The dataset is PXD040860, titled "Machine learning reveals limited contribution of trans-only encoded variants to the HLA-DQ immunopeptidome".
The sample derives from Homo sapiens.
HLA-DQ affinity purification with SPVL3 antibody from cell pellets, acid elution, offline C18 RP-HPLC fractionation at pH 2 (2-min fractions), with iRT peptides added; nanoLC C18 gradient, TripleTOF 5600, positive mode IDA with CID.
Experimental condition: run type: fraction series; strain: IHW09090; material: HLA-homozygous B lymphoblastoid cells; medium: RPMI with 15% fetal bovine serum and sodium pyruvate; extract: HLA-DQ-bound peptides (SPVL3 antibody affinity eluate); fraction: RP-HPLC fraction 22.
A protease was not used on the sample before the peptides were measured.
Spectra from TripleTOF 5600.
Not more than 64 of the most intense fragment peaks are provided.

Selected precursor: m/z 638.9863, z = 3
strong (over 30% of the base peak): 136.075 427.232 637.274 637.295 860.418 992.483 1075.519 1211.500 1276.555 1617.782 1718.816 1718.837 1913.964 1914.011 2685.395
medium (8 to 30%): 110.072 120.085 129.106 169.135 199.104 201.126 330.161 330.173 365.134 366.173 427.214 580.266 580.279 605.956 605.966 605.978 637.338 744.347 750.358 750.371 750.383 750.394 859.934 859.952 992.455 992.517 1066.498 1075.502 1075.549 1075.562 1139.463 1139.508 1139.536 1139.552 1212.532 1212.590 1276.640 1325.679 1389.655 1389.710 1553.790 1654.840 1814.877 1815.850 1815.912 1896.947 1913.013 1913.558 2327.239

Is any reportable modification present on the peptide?
Yes, list oxidation on M8.

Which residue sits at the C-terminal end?
That is glutamate (E).

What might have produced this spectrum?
{"VPTIDIHM[Oxidation]NQIGFERE": 0.99}

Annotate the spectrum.
110.072 (immonium H), 169.135 (a2), 580.279 (y4), 605.966 (y15+++), 637.295 (y5), 744.347 (y12-NH3++), 750.383 (y6), 860.418 (y7-H2O), 992.483 (y8), 1075.519 (y9-CH4SO), 1139.508 (y9), 1276.555 (y10), 1389.655 (y11), 1617.782 (y13), 1718.816 (y14), 1815.850 (y15)